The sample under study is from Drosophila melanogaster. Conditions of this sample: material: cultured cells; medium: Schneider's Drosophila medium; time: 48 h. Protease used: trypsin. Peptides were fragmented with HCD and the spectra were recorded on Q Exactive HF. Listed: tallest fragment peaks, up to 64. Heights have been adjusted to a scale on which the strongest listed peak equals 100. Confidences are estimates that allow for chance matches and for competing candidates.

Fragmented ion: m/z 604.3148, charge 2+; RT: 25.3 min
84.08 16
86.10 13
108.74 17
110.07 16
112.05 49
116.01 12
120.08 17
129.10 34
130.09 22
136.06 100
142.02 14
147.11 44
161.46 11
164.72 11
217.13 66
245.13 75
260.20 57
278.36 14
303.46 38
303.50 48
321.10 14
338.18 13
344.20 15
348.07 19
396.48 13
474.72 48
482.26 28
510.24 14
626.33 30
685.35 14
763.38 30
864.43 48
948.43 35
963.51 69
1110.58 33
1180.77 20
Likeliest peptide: PFVTHHNDLK (confident)
Modifications: none; Molecular formula: C55H82N16O15; Precursor mass error: +0.4 ppm; Share of listed intensity explained: 64%; Bond coverage: 7 of 9; Observed mass: 1206.615 Da; Stretches of unproven order: H6-D8
What each peak is: 147.11 (y1), 260.20 (y2), 626.33 (y5), 763.38 (y6), 864.43 (y7), 963.51 (y8), 482.26 (y8^2), 1110.58 (y9), 245.13 (b2), 344.20 (b3), 948.43 (b8), 474.72 (b8^2), 129.10 (y1-18), 130.09 (y1-17), 217.13 (a2), 338.18 (VTH internal), 84.08 (imm. K-17), 86.10 (imm. L/I), 110.07 (imm. H), 120.08 (imm. F)